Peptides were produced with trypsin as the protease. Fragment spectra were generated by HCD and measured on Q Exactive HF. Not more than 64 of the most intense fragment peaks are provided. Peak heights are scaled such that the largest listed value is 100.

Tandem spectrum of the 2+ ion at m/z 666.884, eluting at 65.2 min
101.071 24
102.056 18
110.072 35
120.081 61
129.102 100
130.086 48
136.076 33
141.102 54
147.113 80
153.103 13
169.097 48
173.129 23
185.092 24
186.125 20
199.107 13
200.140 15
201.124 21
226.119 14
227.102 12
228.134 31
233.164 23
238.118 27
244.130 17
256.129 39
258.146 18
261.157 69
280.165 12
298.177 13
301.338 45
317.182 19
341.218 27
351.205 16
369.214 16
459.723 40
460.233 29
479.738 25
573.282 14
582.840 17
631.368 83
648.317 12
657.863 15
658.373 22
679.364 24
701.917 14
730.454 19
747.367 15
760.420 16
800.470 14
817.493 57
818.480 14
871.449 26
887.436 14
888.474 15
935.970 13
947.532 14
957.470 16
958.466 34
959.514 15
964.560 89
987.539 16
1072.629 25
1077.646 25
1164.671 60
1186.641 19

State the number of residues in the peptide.
12 residues.

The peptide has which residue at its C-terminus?
Lysine, i.e. K.

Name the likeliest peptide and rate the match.
APSLFSSRILNK
Conf.: very high, 99%

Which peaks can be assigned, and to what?
| m/z | ion |
|---|---|
| 129.102 | y1-H2O |
| 964.560 | y8 |
| 631.368 | y11^2+ |
| 147.113 | y1 |
| 261.157 | y2 |
| 120.081 | immonium F |
| 1164.671 | y10 |
| 817.493 | y7 |
| 141.102 | a2 |
| 169.097 | b2 |
| 130.086 | y1-NH3 |
| 256.129 | b3 |
| 228.134 | a3 |
| 341.218 | a4 |
| 238.118 | b3-H2O |
| 1072.629 | b10 |
| 1077.646 | y9 |
| 185.092 | int. PS |
| 173.129 | int. SL-CO |
| 658.373 | parent-NH3^2+ |
| 201.124 | int. SL |
| 730.454 | y6 |
| 1186.641 | b11 |
| 244.130 | y2-NH3 |
| 582.840 | y10^2+ |
| 369.214 | b4 |
| 351.205 | b4-H2O |
| 959.514 | b9 |
| 800.470 | y7-NH3 |
| 947.532 | y8-NH3 |
| 298.177 | int. PSL |
| 280.165 | int. PSL-H2O |